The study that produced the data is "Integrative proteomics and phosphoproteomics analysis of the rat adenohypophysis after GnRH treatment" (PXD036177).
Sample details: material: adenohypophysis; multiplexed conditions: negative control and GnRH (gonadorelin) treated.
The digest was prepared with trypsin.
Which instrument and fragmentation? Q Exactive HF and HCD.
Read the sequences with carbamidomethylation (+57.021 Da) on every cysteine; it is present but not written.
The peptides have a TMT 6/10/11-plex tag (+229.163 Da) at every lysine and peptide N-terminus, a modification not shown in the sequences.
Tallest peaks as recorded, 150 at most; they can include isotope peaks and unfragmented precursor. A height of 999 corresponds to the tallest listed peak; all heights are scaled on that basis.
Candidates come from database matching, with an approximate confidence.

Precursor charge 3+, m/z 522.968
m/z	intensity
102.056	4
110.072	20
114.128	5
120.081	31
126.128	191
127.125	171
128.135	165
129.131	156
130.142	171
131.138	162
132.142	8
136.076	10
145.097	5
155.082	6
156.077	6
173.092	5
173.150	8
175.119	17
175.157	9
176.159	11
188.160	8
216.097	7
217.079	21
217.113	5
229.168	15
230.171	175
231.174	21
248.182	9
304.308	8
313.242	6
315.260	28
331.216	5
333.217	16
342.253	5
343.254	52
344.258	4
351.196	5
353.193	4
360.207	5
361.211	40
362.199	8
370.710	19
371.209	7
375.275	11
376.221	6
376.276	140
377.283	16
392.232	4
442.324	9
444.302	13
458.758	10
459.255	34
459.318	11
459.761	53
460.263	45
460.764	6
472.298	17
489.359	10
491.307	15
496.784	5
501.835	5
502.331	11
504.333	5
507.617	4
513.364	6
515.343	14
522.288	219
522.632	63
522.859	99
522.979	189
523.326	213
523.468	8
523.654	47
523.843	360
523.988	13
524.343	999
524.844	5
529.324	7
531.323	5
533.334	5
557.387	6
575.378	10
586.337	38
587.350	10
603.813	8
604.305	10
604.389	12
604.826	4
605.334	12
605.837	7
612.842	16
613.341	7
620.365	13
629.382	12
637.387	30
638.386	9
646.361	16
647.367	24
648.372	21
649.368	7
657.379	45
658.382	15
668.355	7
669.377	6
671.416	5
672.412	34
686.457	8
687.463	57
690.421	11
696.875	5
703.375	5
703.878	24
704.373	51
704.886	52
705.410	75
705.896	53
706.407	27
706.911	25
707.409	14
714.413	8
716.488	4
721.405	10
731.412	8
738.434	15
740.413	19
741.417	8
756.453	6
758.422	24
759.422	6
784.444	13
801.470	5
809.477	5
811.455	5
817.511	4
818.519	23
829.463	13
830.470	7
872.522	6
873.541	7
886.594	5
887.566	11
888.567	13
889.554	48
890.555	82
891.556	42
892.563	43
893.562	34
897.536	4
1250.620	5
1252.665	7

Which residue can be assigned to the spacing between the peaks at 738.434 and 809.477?
Gap: 71.043 | Match: alanine (A) | Residue mass: 71.037

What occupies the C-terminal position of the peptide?
Lysine [K].

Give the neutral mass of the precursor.
1565.882 Da. Working: subtract the proton mass 1.00728 from the m/z, then multiply by 3.

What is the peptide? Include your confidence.
LENATATNFK (confident, 99%)

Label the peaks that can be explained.
102.056 is E immonium | 120.081 is F immonium | 126.128 is reporter ion | 127.125 is reporter ion | 128.135 is reporter ion | 129.131 is reporter ion | 130.142 is reporter ion | 131.138 is reporter ion | 132.142 is reporter ion iso1 | 230.171 is intact tag | 231.174 is intact tag iso1 | 315.260 is a1 | 343.254 is b1 | 344.258 is b1 iso1 | 361.211 is y4-17(2+) | 376.276 is y1 | 377.283 is y1 iso1 | 444.302 is a2 | 472.298 is b2 | 586.337 is b3 | 620.365 is y3-17 | 629.382 is a4 | 637.387 is y3 | 638.386 is y3 iso1 | 657.379 is b4 | 658.382 is b4 iso1 | 721.405 is y4-17 | 738.434 is y4 | 740.413 is b5-18 | 741.417 is b5-18 iso1 | 758.422 is b5 | 759.422 is b5 iso1 | 801.470 is a6 | 809.477 is y5 | 811.455 is b6-18 | 829.463 is b6 | 830.470 is b6 iso1